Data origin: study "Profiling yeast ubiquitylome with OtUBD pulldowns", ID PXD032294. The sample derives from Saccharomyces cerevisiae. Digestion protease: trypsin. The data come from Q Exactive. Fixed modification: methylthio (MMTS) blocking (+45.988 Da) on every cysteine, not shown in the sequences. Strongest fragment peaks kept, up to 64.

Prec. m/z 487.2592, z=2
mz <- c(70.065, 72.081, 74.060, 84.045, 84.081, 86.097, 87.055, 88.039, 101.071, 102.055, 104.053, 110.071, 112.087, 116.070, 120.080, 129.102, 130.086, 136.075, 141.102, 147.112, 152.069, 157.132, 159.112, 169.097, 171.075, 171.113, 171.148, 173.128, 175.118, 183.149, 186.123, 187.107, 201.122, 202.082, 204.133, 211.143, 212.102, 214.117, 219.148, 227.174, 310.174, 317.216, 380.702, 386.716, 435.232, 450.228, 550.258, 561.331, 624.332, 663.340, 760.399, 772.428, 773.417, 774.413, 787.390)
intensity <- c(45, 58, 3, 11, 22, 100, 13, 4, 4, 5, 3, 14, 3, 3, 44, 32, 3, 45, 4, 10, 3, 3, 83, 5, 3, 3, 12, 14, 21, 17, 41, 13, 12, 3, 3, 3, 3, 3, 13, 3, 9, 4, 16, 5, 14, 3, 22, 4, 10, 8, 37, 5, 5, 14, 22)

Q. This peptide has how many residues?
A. A total of 8 residues.

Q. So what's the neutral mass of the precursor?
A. (m/z − 1.00728) × 2 = 972.504 Da.

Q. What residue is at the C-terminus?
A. Arginine, symbol R.

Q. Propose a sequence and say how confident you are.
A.
  NVPIDYPR, 0.98

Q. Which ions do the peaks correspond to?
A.
y1+: 175.118
y3+: 435.232
y4+: 550.258
y5+: 663.340
y6+: 760.399
y6++: 380.702
b2+: 214.117
a1+: 87.055
a2+: 186.123
internal-PI-CO: 183.149
internal-PI: 211.143
Imm-P: 70.065
Imm-V: 72.081
Imm-L/I: 86.097
Imm-D: 88.039
Imm-R-NH3: 112.087
Imm-Y: 136.075

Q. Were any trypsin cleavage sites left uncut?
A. No.

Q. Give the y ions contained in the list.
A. y1, y3, y4, y5 and y6.

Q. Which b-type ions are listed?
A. b2.

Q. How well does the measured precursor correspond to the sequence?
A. Taking 487.2587 as the calculated m/z, the error equals +1.0 ppm.